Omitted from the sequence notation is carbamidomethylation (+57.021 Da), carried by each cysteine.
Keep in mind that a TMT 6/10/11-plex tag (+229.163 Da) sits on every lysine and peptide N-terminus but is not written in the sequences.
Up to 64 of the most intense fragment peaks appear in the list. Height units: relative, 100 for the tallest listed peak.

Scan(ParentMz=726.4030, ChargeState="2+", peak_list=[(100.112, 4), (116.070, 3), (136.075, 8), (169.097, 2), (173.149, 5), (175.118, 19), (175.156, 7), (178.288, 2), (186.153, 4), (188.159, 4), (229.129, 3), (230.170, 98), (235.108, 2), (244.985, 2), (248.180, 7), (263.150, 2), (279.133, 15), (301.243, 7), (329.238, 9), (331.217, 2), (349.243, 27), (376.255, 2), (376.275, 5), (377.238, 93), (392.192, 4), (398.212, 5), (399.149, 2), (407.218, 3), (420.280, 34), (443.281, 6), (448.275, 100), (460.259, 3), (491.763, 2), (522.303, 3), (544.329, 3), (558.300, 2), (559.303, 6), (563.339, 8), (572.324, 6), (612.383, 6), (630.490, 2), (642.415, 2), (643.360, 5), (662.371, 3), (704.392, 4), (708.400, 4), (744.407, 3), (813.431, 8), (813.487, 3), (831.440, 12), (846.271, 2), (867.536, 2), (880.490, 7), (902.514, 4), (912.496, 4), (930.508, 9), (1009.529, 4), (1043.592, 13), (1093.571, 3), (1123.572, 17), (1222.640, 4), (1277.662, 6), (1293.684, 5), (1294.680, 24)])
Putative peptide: VNEATSVLYAR
Est. probability: 99%
Modifications: only the fixed ones
Elemental formula: C61[13C]4H107N16[15N]O20
Calculated mass: 1450.7983 Da
Error: -4.7 ppm
Bonds covered: 9 of 10
Protein match: Zinc finger ZZ-type and EF-hand domain-containing protein 1 (Zzef1, Q5SSH7)
Protein positions: 2573-2583
Species: Mus musculus
Measured neutral mass: 1450.791 Da
Interpreted peaks: 175.118 y1 +R, 522.303 y4 +LYA, 708.400 y6 +SV, 880.490 y8 +AT, 1009.529 y9 +E, 1123.572 y10 +N, 329.238 b1 +V, 443.281 b2 +N, 572.324 b3 +E, 643.360 b4 +A, 744.407 b5 +T, 831.440 b6 +S, 930.508 b7 +V, 1043.592 b8 +L, 229.129 y2-NH3, 392.192 y3-NH3, 813.431 b6-H2O, 912.496 b7-H2O, 301.243 a1, 544.329 a3, 902.514 a7, 136.075 Imm-Y, 230.170 whole tag

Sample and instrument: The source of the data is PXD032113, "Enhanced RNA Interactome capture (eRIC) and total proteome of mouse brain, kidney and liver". The sample derives from Mus musculus. Experimental condition: strain: C57BL/6J; genotype: wild type. The protease here was trypsin. Recorded on Orbitrap Fusion Lumos.